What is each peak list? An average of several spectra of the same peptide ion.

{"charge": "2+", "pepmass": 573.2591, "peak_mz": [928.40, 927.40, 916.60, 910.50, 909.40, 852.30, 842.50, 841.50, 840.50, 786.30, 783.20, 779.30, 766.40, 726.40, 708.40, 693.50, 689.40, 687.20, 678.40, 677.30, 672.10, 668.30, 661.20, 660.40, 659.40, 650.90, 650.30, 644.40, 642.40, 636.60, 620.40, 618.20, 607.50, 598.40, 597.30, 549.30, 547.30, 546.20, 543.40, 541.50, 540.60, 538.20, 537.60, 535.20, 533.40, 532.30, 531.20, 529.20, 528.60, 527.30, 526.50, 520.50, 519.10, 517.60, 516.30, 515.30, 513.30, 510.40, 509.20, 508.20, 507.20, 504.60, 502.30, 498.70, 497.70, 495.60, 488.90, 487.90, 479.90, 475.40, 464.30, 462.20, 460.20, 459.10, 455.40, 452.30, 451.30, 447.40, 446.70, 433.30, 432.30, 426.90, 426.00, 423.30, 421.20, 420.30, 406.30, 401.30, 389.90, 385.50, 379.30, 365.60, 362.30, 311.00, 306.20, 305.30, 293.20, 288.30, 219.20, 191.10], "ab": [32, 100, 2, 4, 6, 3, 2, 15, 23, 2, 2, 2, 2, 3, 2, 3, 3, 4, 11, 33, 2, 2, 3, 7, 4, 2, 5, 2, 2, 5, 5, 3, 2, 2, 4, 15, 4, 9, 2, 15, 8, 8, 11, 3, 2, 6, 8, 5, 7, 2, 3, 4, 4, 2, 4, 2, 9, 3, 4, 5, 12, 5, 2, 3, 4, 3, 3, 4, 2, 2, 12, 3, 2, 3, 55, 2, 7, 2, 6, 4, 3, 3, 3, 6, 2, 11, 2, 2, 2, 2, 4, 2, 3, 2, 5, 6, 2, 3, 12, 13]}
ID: AFSYQEDGTK
Estimated confidence: 99%
Modifications: none; Chemical formula: C50H72N12O19; Calculated monoisotopic mass: 1144.5037 Da; Matched intensity: 53%; Taxon: Escherichia coli
Assigned peaks: 927.40: y8 | 455.40: y8-H2O 2+ | 677.30: y6 | 928.40: y8 13C | 840.50: y7 | 549.30: y5 | 191.10: a2 | 464.30: y8 2+ | 219.20: b2 | 420.30: y4 | 678.40: y6 13C | 451.30: b4-H2O | 660.40: y6-NH3 | 305.30: y3 | 597.30: b5 | 659.40: y6-H2O | 726.40: b6 | 452.30: b4-H2O 13C | 708.40: b6-H2O | 421.20: y4 13C | 598.40: b5 13C

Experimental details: Sample organism: Escherichia coli. Fragmented using CID. Fragment masses are of low resolution, good to about 0.5 m/z.